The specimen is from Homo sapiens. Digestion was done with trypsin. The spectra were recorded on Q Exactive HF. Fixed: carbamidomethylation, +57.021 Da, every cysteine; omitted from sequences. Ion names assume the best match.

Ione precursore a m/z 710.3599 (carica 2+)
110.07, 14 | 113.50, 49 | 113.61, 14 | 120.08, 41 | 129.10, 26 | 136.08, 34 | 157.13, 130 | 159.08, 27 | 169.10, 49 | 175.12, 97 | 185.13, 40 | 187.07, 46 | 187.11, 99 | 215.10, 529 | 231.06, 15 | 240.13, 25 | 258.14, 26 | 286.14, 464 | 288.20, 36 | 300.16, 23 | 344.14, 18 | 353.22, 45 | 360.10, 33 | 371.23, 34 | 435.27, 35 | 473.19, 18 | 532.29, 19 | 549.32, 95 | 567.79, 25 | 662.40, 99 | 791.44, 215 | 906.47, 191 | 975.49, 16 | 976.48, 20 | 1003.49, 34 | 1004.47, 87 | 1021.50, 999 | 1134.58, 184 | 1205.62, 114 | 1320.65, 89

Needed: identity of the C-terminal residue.
R = arginine.

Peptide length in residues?
A total of 12 residues.

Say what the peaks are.
y1 175.12
y2 288.20
y3 435.27
y4 549.32
y5 662.40
y6 791.44
y7 906.47
y8 1021.50
y9 1134.58
y9(2+) 567.79
y10 1205.62
y11 1320.65
b2 215.10
b3 286.14
y4-17 532.29
y8-18 1003.49
y8-17 1004.47
a2 187.11
a3 258.14
int. AL-28 157.13
int. DA-28 159.08
int. AL 185.13
int. DA 187.07
int. N[Deamidated]D 231.06
int. DAL 300.16
int. LN[Deamidated]D 344.14
int. N[Deamidated]DE 360.10
int. LN[Deamidated]DE 473.19
imm. F 120.08

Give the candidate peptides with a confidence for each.
VDALN[Deamidated]DEINFLR
Probability: 99%

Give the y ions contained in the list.
y1, y2, y3, y4, y5, y6, y7, y8, y9, y10 and y11.

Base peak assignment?
Peak m/z 1021.50 -> y8: the last 8 residues (NDEINFLR), charge 1+.

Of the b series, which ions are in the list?
b2 and b3.

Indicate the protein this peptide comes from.
Keratin, type II cytoskeletal 7 (KRT7, P08729), residues 215 to 226.